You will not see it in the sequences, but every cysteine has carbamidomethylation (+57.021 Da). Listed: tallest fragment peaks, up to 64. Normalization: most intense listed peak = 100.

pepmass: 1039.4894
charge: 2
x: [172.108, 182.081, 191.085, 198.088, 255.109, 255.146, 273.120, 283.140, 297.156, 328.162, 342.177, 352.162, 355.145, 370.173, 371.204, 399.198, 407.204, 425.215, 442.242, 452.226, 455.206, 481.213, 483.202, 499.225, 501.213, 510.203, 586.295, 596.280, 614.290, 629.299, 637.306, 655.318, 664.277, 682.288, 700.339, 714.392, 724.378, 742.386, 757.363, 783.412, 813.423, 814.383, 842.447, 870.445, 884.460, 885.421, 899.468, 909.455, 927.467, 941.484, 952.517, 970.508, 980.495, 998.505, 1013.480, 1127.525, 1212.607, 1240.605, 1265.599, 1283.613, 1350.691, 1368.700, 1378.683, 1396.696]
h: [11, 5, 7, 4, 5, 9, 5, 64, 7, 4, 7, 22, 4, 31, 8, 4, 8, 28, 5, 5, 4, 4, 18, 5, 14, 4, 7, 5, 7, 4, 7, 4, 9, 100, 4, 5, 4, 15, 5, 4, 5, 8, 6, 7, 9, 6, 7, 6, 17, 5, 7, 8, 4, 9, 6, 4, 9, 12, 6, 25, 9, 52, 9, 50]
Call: GVGGGAAGGAKTGGGGGGGIPGQSMY
Confidence in the match: 90%
Alternatives: none
PTMs: none; Calculated mass: 2076.9647 Da; Error: -0.2 ppm; Protein match: Sperm-Specific family, class Q (ssq-2, Q23057); Measured neutral mass: 2076.964 Da; Order not fixed by the main ion series: G1-G5, A7-A10, P21-M25
Fragment annotation: y6 = 682.288, int PGQ = 283.140, a20 = 1368.700, b20 = 1396.696, int PGQS = 370.173, b19 = 1283.613, int PGQSM = 501.213, b20-H2O = 1378.683, b14 = 998.505, y6-H2O = 664.277, b12 = 884.460, a6 = 371.204, a14 = 970.508, b10-H2O = 637.306, b19-H2O = 1265.599, int GQS = 273.120, y1 = 182.081, b7-H2O = 452.226, b13 = 941.484, int GQS-H2O = 255.109, b10 = 655.318, b6 = 399.198, b5 = 328.162, y4-H2O = 510.203, b11 = 783.412, b14-H2O = 980.495

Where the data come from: Origin (species): Caenorhabditis elegans. Recorded for this sample: strain: syp-4::ha(ie29); gfp::cosa-1(meIs8); genotype: HA-tagged SYP-4, GFP-tagged COSA-1; material: meiotic nuclei from germline; time: young adult (48 hours after L1); medium: peptone-enriched nematode growth medium with E. coli OP50; treatment: bait: anti-HA antibody (SYP-4::HA); extract: anti-HA immunoprecipitation, in-gel digestion. The proteins had been digested by chymotrypsin.